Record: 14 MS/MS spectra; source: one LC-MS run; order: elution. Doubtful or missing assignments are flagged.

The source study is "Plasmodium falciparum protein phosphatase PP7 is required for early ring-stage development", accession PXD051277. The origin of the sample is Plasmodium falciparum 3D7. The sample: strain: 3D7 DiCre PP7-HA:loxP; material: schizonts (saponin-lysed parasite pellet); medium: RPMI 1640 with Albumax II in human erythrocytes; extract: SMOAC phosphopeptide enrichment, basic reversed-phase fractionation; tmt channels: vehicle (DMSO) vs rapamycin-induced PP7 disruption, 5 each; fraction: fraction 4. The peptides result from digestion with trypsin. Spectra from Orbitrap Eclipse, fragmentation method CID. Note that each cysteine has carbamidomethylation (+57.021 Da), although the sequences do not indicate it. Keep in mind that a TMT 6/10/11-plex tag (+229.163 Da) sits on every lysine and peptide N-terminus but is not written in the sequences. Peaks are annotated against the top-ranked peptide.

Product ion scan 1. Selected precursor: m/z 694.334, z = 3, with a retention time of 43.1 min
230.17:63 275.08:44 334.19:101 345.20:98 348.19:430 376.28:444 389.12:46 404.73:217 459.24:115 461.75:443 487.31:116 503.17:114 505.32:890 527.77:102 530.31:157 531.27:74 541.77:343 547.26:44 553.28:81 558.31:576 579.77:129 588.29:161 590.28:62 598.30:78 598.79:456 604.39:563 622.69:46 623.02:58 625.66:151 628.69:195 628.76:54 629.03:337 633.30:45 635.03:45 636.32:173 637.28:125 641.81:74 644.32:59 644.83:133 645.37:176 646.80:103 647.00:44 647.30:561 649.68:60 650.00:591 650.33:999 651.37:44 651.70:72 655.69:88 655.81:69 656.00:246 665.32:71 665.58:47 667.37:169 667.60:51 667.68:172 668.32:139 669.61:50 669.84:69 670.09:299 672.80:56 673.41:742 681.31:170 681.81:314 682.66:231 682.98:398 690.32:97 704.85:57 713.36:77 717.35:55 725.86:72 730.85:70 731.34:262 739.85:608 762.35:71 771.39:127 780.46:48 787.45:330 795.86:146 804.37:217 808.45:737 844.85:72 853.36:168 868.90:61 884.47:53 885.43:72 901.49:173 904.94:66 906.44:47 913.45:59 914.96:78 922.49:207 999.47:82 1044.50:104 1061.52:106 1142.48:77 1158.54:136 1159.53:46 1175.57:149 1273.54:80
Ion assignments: [(376.28, "y1"), (505.32, "y2"), (604.39, "y3"), (771.39, "y4"), (885.43, "y5"), (999.47, "y6"), (1273.54, "y8"), (637.28, "y8(2+)"), (762.35, "y10(2+)"), (868.90, "y12(2+)"), (345.20, "b1"), (459.24, "b2"), (558.31, "b3"), (348.19, "b4(2+)"), (808.45, "b5"), (404.73, "b5(2+)"), (922.49, "b6"), (461.75, "b6(2+)"), (541.77, "b7(2+)"), (598.79, "b8(2+)"), (655.81, "b9(2+)"), (853.36, "b12(2+)"), (487.31, "y2-H2O"), (673.41, "y4-H3PO4"), (787.45, "y5-H3PO4"), (901.49, "y6-H3PO4"), (1061.52, "y7-H3PO4"), (1142.48, "y7-NH3"), (531.27, "y7-H3PO4(2+)"), (1175.57, "y8-H3PO4"), (588.29, "y8-H3PO4(2+)"), (628.76, "y8-NH3(2+)"), (644.83, "y9-H3PO4(2+)"), (713.36, "y10-H3PO4(2+)"), (590.28, "b8-NH3(2+)"), (646.80, "b9-H2O(2+)"), (647.30, "b9-NH3(2+)"), (690.32, "b10-H3PO4(2+)"), (739.85, "b11-H3PO4(2+)"), (804.37, "b12-H3PO4(2+)"), (844.85, "b12-NH3(2+)"), (530.31, "a3"), (780.46, "a5"), (275.08, "int. NC"), (389.12, "int. NCN"), (503.17, "int. NCNN"), (230.17, "intact tag")]
Proposed peptide: DNVHINCNNS(+79.97)VEK
How sure: confident, 99%
Intensity explained: 59%
Species: Plasmodium falciparum

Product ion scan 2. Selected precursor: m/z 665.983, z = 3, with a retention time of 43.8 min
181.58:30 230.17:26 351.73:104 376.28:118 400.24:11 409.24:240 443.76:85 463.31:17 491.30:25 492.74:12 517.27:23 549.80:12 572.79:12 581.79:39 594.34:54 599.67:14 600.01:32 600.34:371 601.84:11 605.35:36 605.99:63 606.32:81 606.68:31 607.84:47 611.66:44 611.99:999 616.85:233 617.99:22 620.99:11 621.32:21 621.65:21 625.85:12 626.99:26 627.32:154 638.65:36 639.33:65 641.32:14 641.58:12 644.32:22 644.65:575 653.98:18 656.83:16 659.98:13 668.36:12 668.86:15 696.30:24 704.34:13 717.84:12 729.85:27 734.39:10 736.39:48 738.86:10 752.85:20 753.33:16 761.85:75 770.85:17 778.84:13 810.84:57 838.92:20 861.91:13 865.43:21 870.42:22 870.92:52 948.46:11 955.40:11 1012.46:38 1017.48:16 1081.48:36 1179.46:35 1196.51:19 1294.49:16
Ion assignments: [(376.28, "y1"), (491.30, "y2"), (605.35, "y3"), (736.39, "y4"), (865.43, "y5"), (1012.46, "y6"), (1179.46, "y7"), (1294.49, "y8"), (351.73, "b2(2+)"), (409.24, "b3(2+)"), (492.74, "b4(2+)"), (696.30, "b7(2+)"), (753.33, "b8(2+)"), (810.84, "b9(2+)"), (948.46, "y6-CH4SO"), (1081.48, "y7-H3PO4"), (1196.51, "y8-H3PO4"), (400.24, "b3-H2O(2+)"), (443.76, "b4-H3PO4(2+)"), (517.27, "b5-H3PO4(2+)"), (581.79, "b6-H3PO4(2+)"), (704.34, "b8-H3PO4(2+)"), (761.85, "b9-H3PO4(2+)"), (644.65, "prec-CH4SO(3+)"), (659.98, "prec-H2O(3+)"), (230.17, "intact tag")]
Proposed peptide: KDDS(+79.97)M(+15.99)EMNDK
How sure: confident, 99%
Intensity explained: 38%
Species: Plasmodium falciparum

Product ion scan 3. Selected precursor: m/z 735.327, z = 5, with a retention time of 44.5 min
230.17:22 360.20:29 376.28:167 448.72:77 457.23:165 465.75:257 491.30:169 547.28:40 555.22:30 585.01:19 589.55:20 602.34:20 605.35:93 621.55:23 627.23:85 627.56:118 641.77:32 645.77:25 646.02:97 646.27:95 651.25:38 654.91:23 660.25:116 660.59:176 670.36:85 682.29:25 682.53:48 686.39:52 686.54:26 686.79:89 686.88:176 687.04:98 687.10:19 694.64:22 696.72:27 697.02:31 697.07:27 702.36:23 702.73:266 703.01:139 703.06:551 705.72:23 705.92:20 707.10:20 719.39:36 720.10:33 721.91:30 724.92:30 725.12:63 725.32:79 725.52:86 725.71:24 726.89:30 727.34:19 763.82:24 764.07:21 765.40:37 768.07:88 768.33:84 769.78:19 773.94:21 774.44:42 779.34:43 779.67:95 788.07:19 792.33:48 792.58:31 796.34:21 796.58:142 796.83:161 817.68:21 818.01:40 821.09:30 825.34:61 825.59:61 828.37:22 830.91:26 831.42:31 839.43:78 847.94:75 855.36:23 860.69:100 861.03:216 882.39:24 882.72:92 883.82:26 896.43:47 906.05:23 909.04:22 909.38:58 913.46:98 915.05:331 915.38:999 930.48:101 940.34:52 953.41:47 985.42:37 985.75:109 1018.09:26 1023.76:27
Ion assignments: [(376.28, "y1"), (491.30, "y2"), (605.35, "y3"), (719.39, "y4"), (360.20, "y4(2+)"), (930.48, "y6"), (465.75, "y6(2+)"), (547.28, "y7(2+)"), (847.94, "y10(2+)"), (940.34, "b13(2+)"), (627.23, "b13(3+)"), (660.25, "b14(3+)"), (779.34, "b15(3+)"), (817.68, "b16(3+)"), (860.69, "b17(3+)"), (915.05, "b18(3+)"), (985.42, "b20(3+)"), (702.36, "y4-NH3"), (913.46, "y6-NH3"), (457.23, "y6-NH3(2+)"), (839.43, "y10-NH3(2+)"), (555.22, "int. PNNND"), (602.34, "int. KDE"), (765.40, "int. KDEY"), (230.17, "intact tag"), (627.56, "b13(3+) isotope"), (660.59, "b14(3+) isotope"), (779.67, "b15(3+) isotope"), (818.01, "b16(3+) isotope"), (861.03, "b17(3+) isotope"), (915.38, "b18(3+) isotope"), (985.75, "b20(3+) isotope")]
Proposed peptide: DNHTDHDY(+79.97)DDNNNVKDEYPNNNDK
How sure: possible, 50%
Runners-up: DNHT(+79.97)DHDYDDNNNVKDEYPNNNDK [possible, 40%]
Species: Plasmodium falciparum

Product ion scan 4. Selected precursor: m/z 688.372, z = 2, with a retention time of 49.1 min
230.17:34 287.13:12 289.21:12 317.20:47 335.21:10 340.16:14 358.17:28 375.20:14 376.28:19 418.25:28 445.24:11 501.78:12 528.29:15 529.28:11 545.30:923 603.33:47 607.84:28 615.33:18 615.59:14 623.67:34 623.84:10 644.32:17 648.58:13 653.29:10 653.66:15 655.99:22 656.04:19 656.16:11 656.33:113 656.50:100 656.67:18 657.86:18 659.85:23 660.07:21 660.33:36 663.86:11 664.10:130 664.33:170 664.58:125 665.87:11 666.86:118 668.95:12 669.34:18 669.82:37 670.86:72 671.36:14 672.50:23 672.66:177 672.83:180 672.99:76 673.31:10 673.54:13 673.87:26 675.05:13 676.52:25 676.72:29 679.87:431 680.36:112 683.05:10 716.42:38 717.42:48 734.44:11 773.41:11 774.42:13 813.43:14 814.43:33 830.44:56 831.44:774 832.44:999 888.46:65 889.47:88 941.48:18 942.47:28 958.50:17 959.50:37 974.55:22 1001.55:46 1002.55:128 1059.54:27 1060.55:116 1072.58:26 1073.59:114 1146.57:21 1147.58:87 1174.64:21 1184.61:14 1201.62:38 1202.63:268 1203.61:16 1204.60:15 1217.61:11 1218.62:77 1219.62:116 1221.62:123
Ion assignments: [(375.20, "y3"), (545.30, "y5"), (660.33, "y6"), (773.41, "y7"), (830.44, "y8"), (958.50, "y9"), (1059.54, "y10"), (317.20, "b1"), (418.25, "b2"), (603.33, "b4"), (716.42, "b5"), (831.44, "b6"), (888.46, "b7"), (1001.55, "b8"), (1072.58, "b9"), (1201.62, "b10"), (287.13, "y2-NH3"), (358.17, "y3-NH3"), (941.48, "y9-NH3"), (528.29, "b3-H2O"), (529.28, "b3-NH3"), (813.43, "b6-H2O"), (1184.61, "b10-NH3"), (289.21, "a1"), (230.17, "intact tag")]
Proposed peptide: STQGLDGLAER
How sure: confident, 99%
Intensity explained: 33%
Species: Plasmodium falciparum

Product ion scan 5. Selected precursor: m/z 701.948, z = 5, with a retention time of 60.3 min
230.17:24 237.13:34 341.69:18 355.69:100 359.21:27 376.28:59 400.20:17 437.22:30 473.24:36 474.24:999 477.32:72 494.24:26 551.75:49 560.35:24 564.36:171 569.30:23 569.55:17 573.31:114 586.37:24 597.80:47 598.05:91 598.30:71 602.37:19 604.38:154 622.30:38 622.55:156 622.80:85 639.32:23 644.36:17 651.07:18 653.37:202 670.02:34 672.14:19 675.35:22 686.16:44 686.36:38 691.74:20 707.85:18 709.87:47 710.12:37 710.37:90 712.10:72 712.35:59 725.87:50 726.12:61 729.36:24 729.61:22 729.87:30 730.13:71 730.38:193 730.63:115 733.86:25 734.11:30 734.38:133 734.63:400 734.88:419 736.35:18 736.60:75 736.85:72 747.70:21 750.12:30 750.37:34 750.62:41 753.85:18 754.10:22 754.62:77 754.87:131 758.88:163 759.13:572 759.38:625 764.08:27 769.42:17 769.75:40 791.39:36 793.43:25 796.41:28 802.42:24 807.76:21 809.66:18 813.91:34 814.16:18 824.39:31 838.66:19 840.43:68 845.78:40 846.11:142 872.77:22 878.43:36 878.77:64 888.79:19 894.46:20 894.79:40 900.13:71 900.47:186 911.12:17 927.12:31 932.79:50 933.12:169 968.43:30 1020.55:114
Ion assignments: [(376.28, "y1"), (477.32, "y2"), (564.36, "y3"), (793.43, "y5"), (1020.55, "y7"), (878.43, "y16(3+)"), (932.79, "y17(3+)"), (359.21, "b1"), (474.24, "b2"), (573.31, "b3"), (710.37, "b4"), (355.69, "b4(2+)"), (437.22, "b5(2+)"), (494.24, "b6(2+)"), (551.75, "b7(2+)"), (400.20, "int. VHY"), (230.17, "intact tag"), (878.77, "y16(3+) isotope")]
Proposed peptide: EDVHYNDEEEKKS(+79.97)DLNNDSTK
How sure: confident, 99%
Intensity explained: 25%
Species: Plasmodium falciparum

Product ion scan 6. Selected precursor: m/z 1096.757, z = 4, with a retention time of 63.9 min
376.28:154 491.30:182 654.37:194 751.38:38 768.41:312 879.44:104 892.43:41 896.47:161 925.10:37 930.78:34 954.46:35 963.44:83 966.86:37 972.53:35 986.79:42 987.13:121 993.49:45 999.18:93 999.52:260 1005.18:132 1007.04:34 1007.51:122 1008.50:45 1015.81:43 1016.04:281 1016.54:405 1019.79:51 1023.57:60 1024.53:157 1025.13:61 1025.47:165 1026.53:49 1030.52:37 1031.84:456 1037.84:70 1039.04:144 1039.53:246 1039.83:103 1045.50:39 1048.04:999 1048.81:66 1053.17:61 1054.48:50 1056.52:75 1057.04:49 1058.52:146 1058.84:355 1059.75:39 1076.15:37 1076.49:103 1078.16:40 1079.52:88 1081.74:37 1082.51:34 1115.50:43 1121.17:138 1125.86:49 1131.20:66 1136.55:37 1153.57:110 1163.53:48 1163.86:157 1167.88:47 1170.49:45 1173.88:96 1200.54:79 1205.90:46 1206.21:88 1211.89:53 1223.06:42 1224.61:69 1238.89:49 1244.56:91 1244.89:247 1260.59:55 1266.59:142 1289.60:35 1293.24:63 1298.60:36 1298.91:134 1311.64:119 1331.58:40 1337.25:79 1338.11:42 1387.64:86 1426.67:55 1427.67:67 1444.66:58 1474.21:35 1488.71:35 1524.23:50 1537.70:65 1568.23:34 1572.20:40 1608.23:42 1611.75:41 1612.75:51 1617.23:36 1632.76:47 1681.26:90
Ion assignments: [(376.28, "y1"), (491.30, "y2"), (654.37, "y3"), (768.41, "y4"), (896.47, "y5"), (1024.53, "y6"), (1153.57, "y7"), (1224.61, "y8"), (1311.64, "y9"), (1426.67, "y10"), (1611.75, "y12"), (1260.59, "y28(3+)"), (925.10, "b20(3+)"), (986.79, "b22(3+)"), (1025.13, "b23(3+)"), (1163.53, "b27(3+)"), (1206.21, "b28(3+)"), (751.38, "y4-NH3"), (879.44, "y5-NH3"), (1136.55, "y7-NH3"), (1572.20, "b24-NH3(2+)"), (987.13, "b22(3+) isotope"), (1025.47, "b23(3+) isotope"), (1163.86, "b27(3+) isotope"), (1427.67, "y10 isotope"), (1612.75, "y12 isotope")]
Proposed peptide: SSSNS(+79.97)HVESNTFQNKEETEVNADSAEQQNYDK
How sure: unlikely, 25%
Runners-up: SSSNSHVES(+79.97)NTFQNKEETEVNADSAEQQNYDK [unlikely, 20%]; SSSNSHVESNTFQNKEET(+79.97)EVNADSAEQQNYDK [unlikely, 10%]; S(+79.97)SSNSHVESNTFQNKEETEVNADSAEQQNYDK [unlikely, 10%]

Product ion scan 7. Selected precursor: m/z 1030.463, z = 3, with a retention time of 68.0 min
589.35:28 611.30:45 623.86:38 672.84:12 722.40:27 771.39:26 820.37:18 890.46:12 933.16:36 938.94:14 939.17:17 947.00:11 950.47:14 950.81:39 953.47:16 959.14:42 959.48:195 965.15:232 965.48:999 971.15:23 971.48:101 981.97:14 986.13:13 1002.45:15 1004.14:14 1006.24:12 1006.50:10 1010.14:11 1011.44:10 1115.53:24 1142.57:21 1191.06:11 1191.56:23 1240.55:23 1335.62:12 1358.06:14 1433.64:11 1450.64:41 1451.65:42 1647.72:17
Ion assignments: [(589.35, "y6(2+)"), (672.84, "y7(2+)"), (820.37, "y9(2+)"), (611.30, "b3"), (1002.45, "b6"), (1115.53, "b7"), (1335.62, "b9"), (1450.64, "b10"), (623.86, "y7-H3PO4(2+)"), (771.39, "y9-H3PO4(2+)"), (938.94, "y12-H3PO4(2+)"), (1191.06, "y16-H3PO4(2+)"), (1647.72, "b12-H3PO4"), (1191.56, "y16-H3PO4(2+) isotope"), (1451.65, "b10 isotope")]
Proposed peptide: EHDNNYLGYDNT(+79.97)S(+79.97)GEEEKK
How sure: probable, 90%
Intensity explained: 16%
Species: Plasmodium falciparum

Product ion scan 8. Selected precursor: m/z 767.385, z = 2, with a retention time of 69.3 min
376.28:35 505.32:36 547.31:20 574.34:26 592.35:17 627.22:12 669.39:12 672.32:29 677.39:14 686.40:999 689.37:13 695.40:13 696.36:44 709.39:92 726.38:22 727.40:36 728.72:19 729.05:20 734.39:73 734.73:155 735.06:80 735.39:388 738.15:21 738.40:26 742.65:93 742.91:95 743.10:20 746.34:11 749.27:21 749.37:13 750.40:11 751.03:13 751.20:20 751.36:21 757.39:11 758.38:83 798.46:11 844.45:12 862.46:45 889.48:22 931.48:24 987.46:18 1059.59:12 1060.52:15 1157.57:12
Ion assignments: [(376.28, "y1"), (505.32, "y2"), (672.32, "y3"), (987.46, "y6"), (1157.57, "y8"), (547.31, "b3"), (862.46, "b6"), (574.34, "y3-H3PO4"), (689.37, "y4-H3PO4"), (889.48, "y6-H3PO4"), (1059.59, "y8-H3PO4"), (798.46, "b6-CH4SO"), (844.45, "b6-H2O"), (931.48, "b7-H3PO4"), (1060.52, "b8-H3PO4"), (735.39, "prec-CH4SO(2+)"), (758.38, "prec-H2O(2+)")]
Proposed peptide: M(+15.99)GISLDS(+79.97)EK
How sure: probable, 85%
Intensity explained: 29%
Species: Plasmodium falciparum

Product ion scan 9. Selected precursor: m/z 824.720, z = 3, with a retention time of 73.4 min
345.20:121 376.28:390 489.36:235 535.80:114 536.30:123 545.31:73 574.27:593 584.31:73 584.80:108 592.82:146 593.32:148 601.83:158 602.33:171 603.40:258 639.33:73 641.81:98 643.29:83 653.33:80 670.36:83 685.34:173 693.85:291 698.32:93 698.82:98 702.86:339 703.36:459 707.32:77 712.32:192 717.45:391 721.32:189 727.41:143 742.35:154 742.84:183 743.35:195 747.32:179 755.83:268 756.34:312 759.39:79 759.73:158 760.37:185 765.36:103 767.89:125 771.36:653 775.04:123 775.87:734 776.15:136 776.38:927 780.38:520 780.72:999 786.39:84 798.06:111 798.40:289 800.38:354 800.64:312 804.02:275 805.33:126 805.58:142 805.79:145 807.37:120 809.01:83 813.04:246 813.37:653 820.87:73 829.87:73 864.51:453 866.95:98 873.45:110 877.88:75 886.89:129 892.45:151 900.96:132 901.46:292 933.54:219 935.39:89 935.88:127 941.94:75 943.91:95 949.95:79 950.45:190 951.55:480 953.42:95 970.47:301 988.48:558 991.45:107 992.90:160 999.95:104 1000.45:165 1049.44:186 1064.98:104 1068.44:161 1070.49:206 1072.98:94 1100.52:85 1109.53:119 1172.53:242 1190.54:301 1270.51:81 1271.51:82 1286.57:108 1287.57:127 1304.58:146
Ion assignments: [(376.28, "y1"), (489.36, "y2"), (603.40, "y3"), (717.45, "y4"), (864.51, "y5"), (641.81, "y8(2+)"), (742.84, "y10(2+)"), (949.95, "y14(2+)"), (345.20, "b1"), (574.27, "b3"), (760.37, "b5"), (873.45, "b6"), (988.48, "b7"), (1190.54, "b9"), (1304.58, "b10"), (721.32, "b11(2+)"), (933.54, "y6-H3PO4"), (535.80, "y7-H3PO4(2+)"), (592.82, "y8-H3PO4(2+)"), (693.85, "y10-H3PO4(2+)"), (900.96, "y14-H3PO4(2+)"), (643.29, "b4-H2O"), (742.35, "b5-H2O"), (743.35, "b5-NH3"), (970.47, "b7-H2O"), (1172.53, "b9-H2O"), (1286.57, "b10-H2O"), (712.32, "b11-H2O(2+)"), (755.83, "b12-H3PO4(2+)"), (999.95, "b16-H3PO4(2+)"), (536.30, "y7-H3PO4(2+) isotope"), (593.32, "y8-H3PO4(2+) isotope"), (756.34, "b12-H3PO4(2+) isotope"), (1000.45, "b16-H3PO4(2+) isotope"), (1287.57, "b10-H2O isotope")]
Proposed peptide: DNDSVIDSDNHS(+79.97)FNNLK
How sure: confident, 98%
Intensity explained: 37%
Species: Plasmodium falciparum

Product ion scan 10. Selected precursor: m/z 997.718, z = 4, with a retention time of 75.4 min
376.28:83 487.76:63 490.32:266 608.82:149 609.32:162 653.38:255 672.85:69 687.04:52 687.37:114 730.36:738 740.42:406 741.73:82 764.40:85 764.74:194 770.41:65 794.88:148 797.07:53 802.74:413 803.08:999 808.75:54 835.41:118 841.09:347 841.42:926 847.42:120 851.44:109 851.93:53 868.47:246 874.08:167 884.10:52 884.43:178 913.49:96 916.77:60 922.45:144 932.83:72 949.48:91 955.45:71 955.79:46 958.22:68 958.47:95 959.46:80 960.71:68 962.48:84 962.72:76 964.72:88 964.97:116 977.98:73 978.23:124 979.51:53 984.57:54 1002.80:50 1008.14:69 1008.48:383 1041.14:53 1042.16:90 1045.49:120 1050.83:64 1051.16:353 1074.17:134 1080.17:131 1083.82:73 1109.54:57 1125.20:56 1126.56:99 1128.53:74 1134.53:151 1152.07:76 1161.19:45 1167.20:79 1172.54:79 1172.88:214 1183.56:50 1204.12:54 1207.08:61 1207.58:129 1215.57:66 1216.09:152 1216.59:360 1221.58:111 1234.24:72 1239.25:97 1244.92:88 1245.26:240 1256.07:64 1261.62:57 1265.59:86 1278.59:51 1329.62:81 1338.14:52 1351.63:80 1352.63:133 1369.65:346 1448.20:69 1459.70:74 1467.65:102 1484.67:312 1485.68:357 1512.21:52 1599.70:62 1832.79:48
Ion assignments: [(376.28, "y1"), (490.32, "y2"), (653.38, "y3"), (740.42, "y4"), (868.47, "y5"), (1126.56, "y7"), (1369.65, "y9"), (1484.67, "y10"), (1599.70, "y11"), (487.76, "b6(2+)"), (608.82, "b8(2+)"), (672.85, "b9(2+)"), (730.36, "b10(2+)"), (794.88, "b11(2+)"), (687.04, "b13(3+)"), (835.41, "b16(3+)"), (851.44, "y5-NH3"), (979.51, "y6-H2O"), (1351.63, "y9-H2O"), (1467.65, "y10-NH3"), (1216.09, "y16-H3PO4(2+)"), (1256.07, "y16-H2O(2+)"), (609.32, "b8(2+) isotope"), (687.37, "b13(3+) isotope"), (1216.59, "y16-H3PO4(2+) isotope"), (1485.68, "y10 isotope")]
Proposed peptide: NTMNQRLEQDELKYS(+79.97)DDENEEQSYNK
How sure: probable, 95%
Intensity explained: 35%
Species: Plasmodium falciparum

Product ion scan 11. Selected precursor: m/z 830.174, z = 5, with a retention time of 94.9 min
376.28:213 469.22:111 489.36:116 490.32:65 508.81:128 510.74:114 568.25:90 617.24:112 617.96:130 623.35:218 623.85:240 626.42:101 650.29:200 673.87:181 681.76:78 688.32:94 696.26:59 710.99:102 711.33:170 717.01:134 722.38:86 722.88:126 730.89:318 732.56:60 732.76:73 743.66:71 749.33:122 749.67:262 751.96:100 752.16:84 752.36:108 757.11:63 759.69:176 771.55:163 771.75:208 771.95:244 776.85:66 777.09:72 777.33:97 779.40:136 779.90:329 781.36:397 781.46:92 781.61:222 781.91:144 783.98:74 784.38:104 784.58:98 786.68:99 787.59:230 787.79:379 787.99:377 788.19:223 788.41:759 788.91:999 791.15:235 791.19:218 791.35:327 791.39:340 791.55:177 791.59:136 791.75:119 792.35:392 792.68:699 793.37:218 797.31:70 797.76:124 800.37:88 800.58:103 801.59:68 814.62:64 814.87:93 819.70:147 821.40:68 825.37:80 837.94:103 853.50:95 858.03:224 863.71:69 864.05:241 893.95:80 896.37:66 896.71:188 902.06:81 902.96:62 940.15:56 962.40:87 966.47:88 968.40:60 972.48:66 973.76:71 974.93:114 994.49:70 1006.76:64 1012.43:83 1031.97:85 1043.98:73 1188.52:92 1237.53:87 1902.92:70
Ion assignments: [(376.28, "y1"), (489.36, "y2"), (626.42, "y3"), (508.81, "y6(2+)"), (623.35, "y8(2+)"), (673.87, "y9(2+)"), (730.89, "y10(2+)"), (788.41, "y11(2+)"), (837.94, "y12(2+)"), (469.22, "b5(2+)"), (617.24, "b7(2+)"), (681.76, "b8(2+)"), (974.93, "b11(2+)"), (650.29, "b11(3+)"), (858.03, "b16(3+)"), (896.37, "b17(3+)"), (722.38, "y10-NH3(2+)"), (779.40, "y11-H2O(2+)"), (779.90, "y11-NH3(2+)"), (893.95, "y13-NH3(2+)"), (994.49, "y15-H3PO4(2+)"), (510.74, "b6-H3PO4(2+)"), (568.25, "b7-H3PO4(2+)"), (623.85, "y8(2+) isotope"), (722.88, "y10-NH3(2+) isotope"), (788.91, "y11(2+) isotope"), (896.71, "b17(3+) isotope")]
Proposed peptide: YHEYDT(+79.97)DEKNDLS(+79.97)DEVDNTNDINYHIK
How sure: probable, 95%
Intensity explained: 34%
Species: Plasmodium falciparum

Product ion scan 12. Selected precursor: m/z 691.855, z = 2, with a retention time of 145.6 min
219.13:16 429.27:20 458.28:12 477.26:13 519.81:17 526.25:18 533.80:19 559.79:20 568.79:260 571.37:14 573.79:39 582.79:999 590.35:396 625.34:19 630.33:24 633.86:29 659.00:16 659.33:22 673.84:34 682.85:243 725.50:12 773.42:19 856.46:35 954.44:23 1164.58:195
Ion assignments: [(219.13, "y2"), (429.27, "y4"), (458.28, "b2"), (571.37, "b3"), (773.42, "b5"), (954.44, "b6"), (1164.58, "b8"), (856.46, "b6-H3PO4"), (682.85, "prec-H2O(2+)")]
Proposed peptide: IDLSDT(+79.97)PLLS
How sure: probable, 95%
Intensity explained: 23%
Species: Plasmodium falciparum

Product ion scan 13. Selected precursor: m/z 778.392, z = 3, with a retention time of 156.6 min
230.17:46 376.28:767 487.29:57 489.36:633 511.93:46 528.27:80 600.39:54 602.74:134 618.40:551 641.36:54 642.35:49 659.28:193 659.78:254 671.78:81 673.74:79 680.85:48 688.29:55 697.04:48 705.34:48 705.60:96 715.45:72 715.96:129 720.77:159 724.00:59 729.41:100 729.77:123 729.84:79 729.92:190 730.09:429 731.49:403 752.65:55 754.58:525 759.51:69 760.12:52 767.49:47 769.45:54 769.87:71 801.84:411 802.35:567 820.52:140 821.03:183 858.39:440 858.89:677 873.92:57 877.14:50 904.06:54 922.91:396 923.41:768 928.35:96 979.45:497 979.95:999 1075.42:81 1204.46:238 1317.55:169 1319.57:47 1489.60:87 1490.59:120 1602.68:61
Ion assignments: [(376.28, "y1"), (489.36, "y2"), (618.40, "y3"), (731.49, "y4"), (928.35, "b6"), (1075.42, "b7"), (1204.46, "b8"), (1317.55, "b9"), (1489.60, "b11"), (1602.68, "b12"), (600.39, "y3-H2O"), (230.17, "intact tag"), (1490.59, "b11 isotope")]
Proposed peptide: T(+79.97)GSDEEFEIGDILEIK
How sure: possible, 60%
Runners-up: TGS(+79.97)DEEFEIGDILEIK [possible, 40%]
Species: Plasmodium falciparum

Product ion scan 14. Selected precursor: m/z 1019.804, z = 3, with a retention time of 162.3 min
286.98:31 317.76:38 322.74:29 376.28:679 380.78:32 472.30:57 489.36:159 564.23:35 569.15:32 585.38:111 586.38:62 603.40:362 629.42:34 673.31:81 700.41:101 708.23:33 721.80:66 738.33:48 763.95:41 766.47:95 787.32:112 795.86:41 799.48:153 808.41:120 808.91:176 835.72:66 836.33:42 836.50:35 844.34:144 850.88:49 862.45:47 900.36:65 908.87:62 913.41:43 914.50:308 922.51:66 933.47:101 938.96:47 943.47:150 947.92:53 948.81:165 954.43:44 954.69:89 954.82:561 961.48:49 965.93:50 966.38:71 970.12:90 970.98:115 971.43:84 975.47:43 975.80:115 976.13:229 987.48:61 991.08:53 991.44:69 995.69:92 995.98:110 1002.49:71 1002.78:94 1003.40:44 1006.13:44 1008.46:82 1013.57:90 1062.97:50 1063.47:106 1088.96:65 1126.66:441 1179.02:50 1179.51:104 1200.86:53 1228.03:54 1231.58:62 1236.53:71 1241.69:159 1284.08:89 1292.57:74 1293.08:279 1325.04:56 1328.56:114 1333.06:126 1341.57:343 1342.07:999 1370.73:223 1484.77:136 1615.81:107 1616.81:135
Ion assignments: [(376.28, "y1"), (489.36, "y2"), (603.40, "y3"), (766.47, "y4"), (933.47, "y5"), (1328.56, "y8"), (721.80, "y9(2+)"), (787.32, "y10(2+)"), (844.34, "y11(2+)"), (908.87, "y12(2+)"), (966.38, "y13(2+)"), (472.30, "b2"), (585.38, "b3"), (700.41, "b4"), (799.48, "b5"), (914.50, "b6"), (1013.57, "b7"), (1126.66, "b8"), (1241.69, "b9"), (1370.73, "b10"), (1484.77, "b11"), (1615.81, "b12"), (586.38, "y3-NH3"), (738.33, "y10-H3PO4(2+)"), (1616.81, "b12 isotope")]
Proposed peptide: EIIDVDVLDENMNS(+79.97)NNS(+79.97)YNIK
How sure: confident, 99%
Intensity explained: 39%
Species: Plasmodium falciparum